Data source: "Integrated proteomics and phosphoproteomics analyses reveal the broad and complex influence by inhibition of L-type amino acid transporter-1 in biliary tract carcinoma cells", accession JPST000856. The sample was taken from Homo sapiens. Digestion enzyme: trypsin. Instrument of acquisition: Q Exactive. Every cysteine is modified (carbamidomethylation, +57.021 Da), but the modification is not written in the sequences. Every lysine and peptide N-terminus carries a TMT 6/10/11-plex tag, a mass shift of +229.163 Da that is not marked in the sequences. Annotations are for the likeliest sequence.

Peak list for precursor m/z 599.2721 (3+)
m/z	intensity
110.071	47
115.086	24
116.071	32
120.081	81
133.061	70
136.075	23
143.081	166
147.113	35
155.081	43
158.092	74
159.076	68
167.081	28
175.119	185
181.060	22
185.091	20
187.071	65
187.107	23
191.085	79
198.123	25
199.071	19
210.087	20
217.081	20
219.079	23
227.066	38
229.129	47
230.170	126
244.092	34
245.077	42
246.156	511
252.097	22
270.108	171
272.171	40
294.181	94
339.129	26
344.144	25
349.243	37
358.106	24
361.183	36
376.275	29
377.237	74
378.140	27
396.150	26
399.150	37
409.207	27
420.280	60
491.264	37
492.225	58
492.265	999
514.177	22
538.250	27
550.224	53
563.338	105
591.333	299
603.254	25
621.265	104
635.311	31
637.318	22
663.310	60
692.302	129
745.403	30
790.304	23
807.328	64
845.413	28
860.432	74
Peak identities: 175.12: y1 | 246.16: y2 | 361.18: y3 | 492.23: y4 | 621.27: y5 | 692.30: y6 | 807.33: y7 | 377.24: b1 | 492.27: b2 | 591.33: b3 | 745.40: b5 | 860.43: b6 | 158.09: y1-NH3 | 229.13: y2-NH3 | 603.25: y5-H2O | 790.30: y7-NH3 | 349.24: a1 | 563.34: a3 | 155.08: int. PG | 159.08: int. N(+0.98)A-CO | 187.07: int. N(+0.98)A | 217.08: int. DE-CO | 227.07: int. DE-H2O | 245.08: int. DE | 270.11: int. PGD | 399.15: int. PGDE | 514.18: int. PGDEN(+0.98) | 120.08: immonium F | 230.17: whole tag
Top hit: FDVPGDEN(+0.98)AEMDAR (0.99)
Formula: C72[13C]4H115N18[15N]O29S
Explained intensity: 73%
Observed mass: 1794.794 Da